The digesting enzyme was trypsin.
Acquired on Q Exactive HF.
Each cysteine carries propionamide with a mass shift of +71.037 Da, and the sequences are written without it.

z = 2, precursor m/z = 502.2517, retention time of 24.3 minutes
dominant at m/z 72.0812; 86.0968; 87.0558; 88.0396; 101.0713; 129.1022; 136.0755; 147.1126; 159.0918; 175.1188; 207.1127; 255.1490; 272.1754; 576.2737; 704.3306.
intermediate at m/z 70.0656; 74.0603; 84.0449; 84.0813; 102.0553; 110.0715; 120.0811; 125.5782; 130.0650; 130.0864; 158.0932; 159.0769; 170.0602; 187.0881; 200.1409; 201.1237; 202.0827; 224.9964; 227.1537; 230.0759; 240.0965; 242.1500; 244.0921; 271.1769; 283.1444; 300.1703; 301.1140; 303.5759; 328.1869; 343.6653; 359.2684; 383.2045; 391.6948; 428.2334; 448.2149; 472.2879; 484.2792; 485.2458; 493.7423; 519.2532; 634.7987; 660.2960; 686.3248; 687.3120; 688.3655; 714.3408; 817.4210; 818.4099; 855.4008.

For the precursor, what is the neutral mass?
(m/z − 1.00728) × 2 = 1002.489 Da.

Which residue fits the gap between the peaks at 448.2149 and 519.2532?
For a gap of 71.0383, the match is alanine (A), with residue mass 71.0371.

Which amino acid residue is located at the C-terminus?
R, that is, arginine.

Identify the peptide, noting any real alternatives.
WLQGAGSER, probability 99%

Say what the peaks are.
[(86.10, "imm. L/I"), (272.18, "a2"), (704.33, "y7"), (175.12, "y1"), (576.27, "y6"), (159.09, "imm. W"), (101.07, "imm. Q"), (817.42, "y8"), (493.74, "prec-NH3++"), (687.31, "y7-NH3"), (300.17, "b2"), (343.67, "y7-H2O++"), (84.04, "imm. E-H2O"), (448.21, "y4"), (485.25, "b4"), (158.09, "y1-NH3"), (102.06, "imm. E"), (686.32, "y7-H2O"), (242.15, "internal LQ"), (519.25, "y5"), (428.23, "b3")]